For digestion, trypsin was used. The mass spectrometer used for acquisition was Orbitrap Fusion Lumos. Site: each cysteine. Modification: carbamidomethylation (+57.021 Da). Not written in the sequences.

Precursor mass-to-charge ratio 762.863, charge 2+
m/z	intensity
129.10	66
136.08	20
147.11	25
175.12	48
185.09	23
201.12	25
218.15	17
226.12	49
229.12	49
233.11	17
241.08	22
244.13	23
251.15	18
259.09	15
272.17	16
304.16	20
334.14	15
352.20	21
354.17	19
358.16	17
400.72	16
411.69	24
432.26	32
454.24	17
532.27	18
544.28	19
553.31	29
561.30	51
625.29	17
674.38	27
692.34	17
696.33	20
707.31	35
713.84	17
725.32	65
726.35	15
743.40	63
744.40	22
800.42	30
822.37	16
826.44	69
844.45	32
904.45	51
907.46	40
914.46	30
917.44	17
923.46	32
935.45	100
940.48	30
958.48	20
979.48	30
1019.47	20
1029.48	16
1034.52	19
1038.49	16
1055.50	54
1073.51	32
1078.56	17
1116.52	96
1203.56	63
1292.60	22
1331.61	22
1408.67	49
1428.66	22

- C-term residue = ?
  Residue: aspartate (D).

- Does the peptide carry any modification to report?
  No, none.

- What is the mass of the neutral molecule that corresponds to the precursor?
  Taking the proton mass 1.00728 off the m/z and then multiplying by 2 gives 1523.711 Da.

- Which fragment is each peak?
  233.11: y2
1116.52: y11
251.15: b2
725.32: b8
822.37: b9
411.69: b9²⁺
935.45: b10
1034.52: b11
1292.60: b13
707.31: b8-H2O
917.44: b10-H2O
907.46: a10
358.16: int. VEE

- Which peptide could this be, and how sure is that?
  * LHSAGDSGPIVEEVD | 0.99

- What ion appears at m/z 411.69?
  m/z: 411.69 | Ion: b9²⁺ | Description: the first 9 residues (LHSAGDSGP), charge 2+